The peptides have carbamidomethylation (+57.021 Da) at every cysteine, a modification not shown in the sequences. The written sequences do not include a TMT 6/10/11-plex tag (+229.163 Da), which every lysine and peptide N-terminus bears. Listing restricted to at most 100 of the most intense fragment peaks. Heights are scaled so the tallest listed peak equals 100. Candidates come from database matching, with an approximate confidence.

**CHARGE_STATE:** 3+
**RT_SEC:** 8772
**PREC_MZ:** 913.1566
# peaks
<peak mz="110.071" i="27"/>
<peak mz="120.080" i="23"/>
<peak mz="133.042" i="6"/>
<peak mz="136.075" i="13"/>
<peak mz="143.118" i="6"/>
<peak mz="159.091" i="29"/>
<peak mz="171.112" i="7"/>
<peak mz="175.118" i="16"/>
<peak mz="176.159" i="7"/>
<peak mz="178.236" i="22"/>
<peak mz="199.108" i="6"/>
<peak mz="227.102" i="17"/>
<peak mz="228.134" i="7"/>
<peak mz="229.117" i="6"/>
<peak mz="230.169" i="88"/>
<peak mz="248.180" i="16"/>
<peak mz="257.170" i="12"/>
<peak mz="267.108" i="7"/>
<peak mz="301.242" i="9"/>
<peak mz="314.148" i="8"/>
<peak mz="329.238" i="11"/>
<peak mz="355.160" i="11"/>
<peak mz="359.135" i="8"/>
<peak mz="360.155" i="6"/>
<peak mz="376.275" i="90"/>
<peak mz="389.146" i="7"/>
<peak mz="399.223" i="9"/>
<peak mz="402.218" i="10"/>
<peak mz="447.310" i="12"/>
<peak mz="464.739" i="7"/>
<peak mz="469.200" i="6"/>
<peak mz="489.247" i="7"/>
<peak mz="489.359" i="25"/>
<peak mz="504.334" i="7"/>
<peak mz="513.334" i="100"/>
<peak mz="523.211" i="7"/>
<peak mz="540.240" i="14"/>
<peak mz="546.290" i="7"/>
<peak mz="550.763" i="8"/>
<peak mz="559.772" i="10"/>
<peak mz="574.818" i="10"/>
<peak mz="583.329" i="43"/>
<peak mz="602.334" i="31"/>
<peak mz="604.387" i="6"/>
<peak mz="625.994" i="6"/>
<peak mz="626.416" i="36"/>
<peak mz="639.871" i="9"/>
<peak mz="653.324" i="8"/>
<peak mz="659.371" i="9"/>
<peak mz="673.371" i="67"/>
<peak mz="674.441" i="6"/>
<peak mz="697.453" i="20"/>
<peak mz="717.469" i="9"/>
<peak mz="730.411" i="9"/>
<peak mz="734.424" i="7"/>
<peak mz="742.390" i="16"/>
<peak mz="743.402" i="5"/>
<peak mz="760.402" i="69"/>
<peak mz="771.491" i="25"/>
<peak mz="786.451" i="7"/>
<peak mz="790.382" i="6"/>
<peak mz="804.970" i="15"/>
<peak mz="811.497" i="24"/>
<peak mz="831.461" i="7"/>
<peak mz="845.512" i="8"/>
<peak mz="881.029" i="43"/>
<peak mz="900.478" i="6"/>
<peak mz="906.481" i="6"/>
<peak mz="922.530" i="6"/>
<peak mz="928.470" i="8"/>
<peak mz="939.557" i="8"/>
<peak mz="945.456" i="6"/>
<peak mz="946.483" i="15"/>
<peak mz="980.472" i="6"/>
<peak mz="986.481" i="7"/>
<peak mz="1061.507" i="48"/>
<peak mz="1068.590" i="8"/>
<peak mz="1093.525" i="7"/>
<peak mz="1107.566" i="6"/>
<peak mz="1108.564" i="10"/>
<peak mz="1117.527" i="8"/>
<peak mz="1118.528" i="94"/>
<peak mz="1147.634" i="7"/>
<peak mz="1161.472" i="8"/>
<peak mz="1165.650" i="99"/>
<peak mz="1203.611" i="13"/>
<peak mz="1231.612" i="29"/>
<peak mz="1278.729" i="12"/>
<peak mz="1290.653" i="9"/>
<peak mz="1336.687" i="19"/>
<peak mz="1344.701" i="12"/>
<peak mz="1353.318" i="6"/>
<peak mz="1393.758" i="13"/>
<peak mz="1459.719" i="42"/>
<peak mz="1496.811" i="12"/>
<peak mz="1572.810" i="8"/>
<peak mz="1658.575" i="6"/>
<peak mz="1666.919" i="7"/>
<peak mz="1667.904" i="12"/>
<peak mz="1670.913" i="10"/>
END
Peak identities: 110.071 -> H immonium | 143.118 -> int. GI-CO | 159.091 -> W immonium | 171.112 -> int. GI | 199.108 -> int. PE-CO | 227.102 -> int. PE | 229.117 -> int. LD | 230.169 -> intact tag | 257.170 -> y2^2+ | 314.148 -> int. QNA | 355.160 -> int. PEQ | 359.135 -> int. WDG | 376.275 -> y1 | 389.146 -> int. SWD | 399.223 -> int. DGIL | 402.218 -> b2 | 469.200 -> int. PEQN | 489.247 -> b3 | 513.334 -> y2 | 540.240 -> int. PEQNA | 574.818 -> y8-NH3^2+ | 583.329 -> y8^2+ | 602.334 -> b4 | 626.416 -> y3 | 639.871 -> y9^2+ | 653.324 -> int. PEQNAI | 673.371 -> b5 | 697.453 -> y4 | 742.390 -> b6-H2O | 760.402 -> b6 | 811.497 -> y5 | 922.530 -> y6-NH3 | 928.470 -> b7-H2O | 939.557 -> y6 | 946.483 -> b7 | 1061.507 -> b8 | 1068.590 -> y7 | 1118.528 -> b9 | 1147.634 -> y8-H2O | 1165.650 -> y8 | 1203.611 -> a10 | 1231.612 -> b10 | 1278.729 -> y9 | 1344.701 -> b11 | 1393.758 -> y10 | 1459.719 -> b12 | 1572.810 -> b13
Sequence: GDSLASWDGILDLPEQNAIHK - 99%
Mods: only the fixed ones
Chemical formula: C116[13C]8H195N29[15N]2O38
Calculated mass: 2736.4488 Da
Species: Felis catus

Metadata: The biological material was derived from Felis catus. Sample details: material: kidney cortex. Proteolysis: trypsin. Measured on Orbitrap Fusion Lumos.